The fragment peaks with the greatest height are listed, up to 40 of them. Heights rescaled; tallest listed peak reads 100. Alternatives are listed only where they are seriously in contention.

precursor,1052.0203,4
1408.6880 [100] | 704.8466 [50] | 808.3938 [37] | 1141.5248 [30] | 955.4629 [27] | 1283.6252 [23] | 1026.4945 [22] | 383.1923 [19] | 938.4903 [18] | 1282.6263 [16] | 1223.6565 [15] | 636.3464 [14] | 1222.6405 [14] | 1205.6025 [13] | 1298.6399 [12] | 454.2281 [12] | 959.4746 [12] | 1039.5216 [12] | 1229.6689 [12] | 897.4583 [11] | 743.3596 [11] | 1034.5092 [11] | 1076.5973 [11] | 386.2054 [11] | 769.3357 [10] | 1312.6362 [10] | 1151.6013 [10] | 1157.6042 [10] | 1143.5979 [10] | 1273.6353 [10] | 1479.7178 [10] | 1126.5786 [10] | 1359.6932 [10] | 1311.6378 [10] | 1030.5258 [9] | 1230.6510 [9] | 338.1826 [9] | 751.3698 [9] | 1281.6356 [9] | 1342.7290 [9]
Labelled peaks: y2 = 338.1826; PGID internal = 383.1923; b4 = 386.2054; PGIDA internal = 454.2281; y5 = 636.3464; y13++ = 704.8466; b7 = 743.3596; y6 = 751.3698; y7 = 808.3938; y8 = 955.4629; y9 = 1026.4945; y10 = 1141.5248; y12 = 1311.6378; y12 iso1 = 1312.6362; y13 = 1408.6880; y14 = 1479.7178
Plausible peptides:
  GNITEDLSFEVTSTNSFLKN(deam)EITALAPGIDAFGDNIAYR [long shot]
  GNITEDLSFEVTSTN(deam)SFLKNEITALAPGIDAFGDNIAYR [long shot]
  GNITEDLSFEVTSTNSFLKNEITALAPGIDAFGDNIAYR via the M+1 peak [long shot]

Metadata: The sample derives from Maribacter sp. MAR_2009_72. Sample conditions: strain: MAR_2009_72 (DSM 29384); material: cells; medium: HaHa_100V with 0.3 g/L casamino acids; treatment: galactose; dose: 2 g/L; time: harvest at OD600 0.25. Peptides were generated by digestion with trypsin. These are HCD spectra acquired on Q Exactive HF.